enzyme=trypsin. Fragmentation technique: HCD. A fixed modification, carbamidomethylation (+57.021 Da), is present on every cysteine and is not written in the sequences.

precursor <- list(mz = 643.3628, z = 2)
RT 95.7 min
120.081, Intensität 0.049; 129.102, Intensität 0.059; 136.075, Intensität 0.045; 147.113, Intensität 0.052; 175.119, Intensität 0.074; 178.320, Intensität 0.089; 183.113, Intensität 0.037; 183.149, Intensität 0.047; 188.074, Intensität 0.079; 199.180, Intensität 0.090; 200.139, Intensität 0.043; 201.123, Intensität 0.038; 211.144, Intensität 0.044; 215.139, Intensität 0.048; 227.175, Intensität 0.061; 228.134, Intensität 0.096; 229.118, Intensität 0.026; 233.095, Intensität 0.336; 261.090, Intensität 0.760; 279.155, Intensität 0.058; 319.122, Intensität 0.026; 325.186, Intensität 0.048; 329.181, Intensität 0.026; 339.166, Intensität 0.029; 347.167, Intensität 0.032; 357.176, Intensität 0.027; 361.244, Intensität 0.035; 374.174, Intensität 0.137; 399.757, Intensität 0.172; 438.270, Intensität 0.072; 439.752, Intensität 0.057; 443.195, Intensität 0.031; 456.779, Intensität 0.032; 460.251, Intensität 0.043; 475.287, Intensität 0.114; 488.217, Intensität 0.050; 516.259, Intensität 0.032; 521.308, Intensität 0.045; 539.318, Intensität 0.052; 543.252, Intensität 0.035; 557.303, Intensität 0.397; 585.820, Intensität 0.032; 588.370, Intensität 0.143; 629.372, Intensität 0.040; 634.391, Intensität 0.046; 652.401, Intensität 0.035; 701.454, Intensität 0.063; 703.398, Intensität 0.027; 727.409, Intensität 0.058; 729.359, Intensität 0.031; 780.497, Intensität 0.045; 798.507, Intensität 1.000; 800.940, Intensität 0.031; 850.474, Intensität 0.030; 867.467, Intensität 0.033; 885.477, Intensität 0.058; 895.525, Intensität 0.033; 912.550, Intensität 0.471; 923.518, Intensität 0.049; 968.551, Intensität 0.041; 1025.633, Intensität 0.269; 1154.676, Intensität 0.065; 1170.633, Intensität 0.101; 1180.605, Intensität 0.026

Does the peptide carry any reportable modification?
No.

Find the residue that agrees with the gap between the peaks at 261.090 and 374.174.
The spacing of 113.084 matches leucine or isoleucine (L/I), whose residue mass is 113.084.

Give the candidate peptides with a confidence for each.
MEINPILNTIK
Confidence: confident, 99%

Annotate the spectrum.
147.113: y1; 361.244: y3; 475.287: y4; 588.370: y5; 701.454: y6; 798.507: y7; 399.757: y7++; 912.550: y8; 456.779: y8++; 1025.633: y9; 1154.676: y10; 261.090: b2; 374.174: b3; 488.217: b4; 129.102: y1-H2O; 780.497: y7-H2O; 895.525: y8-NH3; 233.095: a2; 183.149: internal PI-CO; 199.180: internal IL-CO; 200.139: internal IN-CO; 211.144: internal PI; 215.139: internal TI; 227.175: internal IL; 228.134: internal IN; 325.186: internal INP; 329.181: internal LNT; 339.166: internal EIN-H2O; 357.176: internal EIN; 438.270: internal INPI; 539.318: internal PILNT; 652.401: internal PILNTI

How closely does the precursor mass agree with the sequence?
Theoretical m/z = 643.3629, thus error = -0.1 ppm.

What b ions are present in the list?
b2, b3 and b4.